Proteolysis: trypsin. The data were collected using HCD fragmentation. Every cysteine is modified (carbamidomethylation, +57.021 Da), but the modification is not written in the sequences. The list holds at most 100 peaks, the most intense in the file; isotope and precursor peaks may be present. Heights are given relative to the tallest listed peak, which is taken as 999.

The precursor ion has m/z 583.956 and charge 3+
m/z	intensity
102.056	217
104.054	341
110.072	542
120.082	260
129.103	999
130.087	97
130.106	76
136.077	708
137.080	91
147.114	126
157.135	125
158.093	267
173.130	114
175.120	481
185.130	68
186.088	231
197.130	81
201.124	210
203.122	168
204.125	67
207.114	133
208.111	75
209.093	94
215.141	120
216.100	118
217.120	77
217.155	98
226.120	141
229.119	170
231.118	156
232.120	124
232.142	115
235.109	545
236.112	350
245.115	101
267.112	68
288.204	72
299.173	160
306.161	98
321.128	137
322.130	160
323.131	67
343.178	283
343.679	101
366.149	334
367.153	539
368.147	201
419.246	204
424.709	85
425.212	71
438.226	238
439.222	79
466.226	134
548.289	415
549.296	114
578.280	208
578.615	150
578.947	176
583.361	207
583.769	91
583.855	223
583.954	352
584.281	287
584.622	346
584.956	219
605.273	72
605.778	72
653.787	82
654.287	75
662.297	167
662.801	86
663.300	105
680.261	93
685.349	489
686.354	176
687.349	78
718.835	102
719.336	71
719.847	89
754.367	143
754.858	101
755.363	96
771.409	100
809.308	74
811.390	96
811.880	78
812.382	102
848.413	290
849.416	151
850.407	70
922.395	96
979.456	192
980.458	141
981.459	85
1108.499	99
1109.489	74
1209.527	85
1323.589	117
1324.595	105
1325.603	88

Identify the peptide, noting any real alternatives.
1. KNAINTEMYHEIMR (99%)

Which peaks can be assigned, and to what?
y1 +R = 175.120, y2 +M = 306.161, y3 +I = 419.246, y4 +E = 548.289, y5 +H = 685.349, y5²⁺ = 343.178, y6 +Y = 848.413, y6²⁺ = 424.709, y7 +M = 979.456, y8 +E = 1108.499, y9²⁺ +T = 605.273, y10 +N = 1323.589, y10²⁺ = 662.297, y11²⁺ +I = 718.835, y12²⁺ +A = 754.367, y13²⁺ +N = 811.390, b7 = 771.409, y1-NH3 = 158.093, y10-NH3²⁺ = 653.787, b2-NH3 = 226.120, precursor-NH3³⁺ = 578.280, precursor³⁺ = 583.954, int AI-CO = 157.135, int AI = 185.130, int NA = 186.088, int NT = 216.100, int HE = 267.112, int NAI = 299.173, imm(E) = 102.056, imm(M) = 104.054, imm(H) = 110.072, imm(Y) = 136.077, imm(Y) 13C = 137.080, y5²⁺ 13C = 343.679, y6²⁺ 13C = 425.212, y4 13C = 549.296, precursor-NH3³⁺ 13C = 578.615, precursor-NH3³⁺ 13C2 = 578.947, y9²⁺ 13C = 605.778, y10-NH3²⁺ 13C = 654.287, y10²⁺ 13C = 662.801, y10²⁺ 13C2 = 663.300, y5 13C = 686.354, y11²⁺ 13C = 719.336, y6 13C = 849.416, y7 13C = 980.458, y7 13C2 = 981.459, y10 13C = 1324.595, y10 13C2 = 1325.603

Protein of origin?
Enoyl-CoA delta isomerase 2 (ECI2, O75521), residues 161 to 174.

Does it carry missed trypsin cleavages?
The missed-cleavage count is 1, with no cut after K1.

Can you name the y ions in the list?
y1, y2, y3, y4, y5, y6, y7, y8, y9, y10, y11, y12 and y13.